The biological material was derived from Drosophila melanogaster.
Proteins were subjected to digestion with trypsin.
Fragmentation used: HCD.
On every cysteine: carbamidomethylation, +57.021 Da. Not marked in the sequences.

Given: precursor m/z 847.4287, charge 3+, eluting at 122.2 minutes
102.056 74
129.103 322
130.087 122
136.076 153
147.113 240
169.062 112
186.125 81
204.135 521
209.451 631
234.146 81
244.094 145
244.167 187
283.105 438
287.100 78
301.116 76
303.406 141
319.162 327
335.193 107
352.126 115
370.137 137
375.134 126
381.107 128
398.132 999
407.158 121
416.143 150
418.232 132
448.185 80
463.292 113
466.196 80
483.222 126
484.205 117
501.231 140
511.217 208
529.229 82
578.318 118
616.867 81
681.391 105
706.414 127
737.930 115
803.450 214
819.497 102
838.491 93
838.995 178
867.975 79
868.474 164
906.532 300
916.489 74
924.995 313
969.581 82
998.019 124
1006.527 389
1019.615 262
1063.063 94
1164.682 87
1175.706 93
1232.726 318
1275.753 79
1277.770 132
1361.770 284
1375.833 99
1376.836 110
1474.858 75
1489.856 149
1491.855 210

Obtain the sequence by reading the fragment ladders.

The precursor m/z of 847.4287 at charge 3+ translates to a neutral mass of 2539.264 Da.

y series (read from the C-terminus; start 19.018, water plus a proton):
y1 147.113: +128.095 = K
y2 234.146: +87.033 = S
y3 335.193: +101.047 = T
y4 463.292: +128.099 = K
y5 578.318: +115.026 = D
y6 706.414: +128.096 = K
y7 819.497: +113.083 = L/I
y8 906.532: +87.035 = S
y9 1019.615: +113.083 = L/I
y(n) 1175.706: +156.091 = a gap (could be R, or G + V, in either order)
y(n) 1232.726: +57.020 = G
y(n) 1361.770: +129.044 = E
y(n) 1474.858: +113.088 = L/I
From the last y ion to the whole peptide (MH+): 1065.41 = a gap that this step does not resolve

The b ladder begins at 1.007 (a proton) and is read from the N-terminus:
b(n) 301.116: +300.109 = a gap (could be H + Y, or N + W, in either order)
b(n) 416.143: +115.027 = D
b(n) 529.229: +113.086 = L/I

Joining the ladders at b 529.229 and y 1474.858: 537.19 = a gap that this step does not resolve

These singly charged ions give only part of the sequence: [gap 300.109]DL[gap 537.19]LEG[gap 156.091]LSLKDKTSK. L = Leu or Ile.

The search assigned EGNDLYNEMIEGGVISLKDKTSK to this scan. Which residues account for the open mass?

300.109: EGN, 300.107 by calculation
537.19: YNEM, 537.189 by calculation
156.091: GV, 156.090 by calculation
Whole peptide: calculated 2539.248 Da, measured 2539.264.

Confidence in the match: 0.99
Matched peaks: 102.056 [a1], 129.103 [y1-H2O], 130.087 [y1-NH3], 136.076 [immonium Y], 147.113 [y1], 169.062 [b2-H2O], 234.146 [y2], 244.094 [int NE], 283.105 [b3-H2O], 287.100 [int GND], 301.116 [b3], 335.193 [y3], 375.134 [int NEM], 398.132 [b4-H2O], 407.158 [int YNE], 416.143 [b4], 463.292 [y4], 501.231 [a5], 511.217 [b5-H2O], 529.229 [b5], 578.318 [y5], 616.867 [y12++], 681.391 [y13++], 706.414 [y6], 737.930 [y14++], 803.450 [y15++], 819.497 [y7], 867.975 [y16++], 906.532 [y8], 916.489 [y17-NH3++], 924.995 [y17++], 998.019 [y18-NH3++], 1006.527 [y18++], 1019.615 [y9], 1063.063 [y19++], 1175.706 [y11], 1232.726 [y12], 1361.770 [y13], 1474.858 [y14]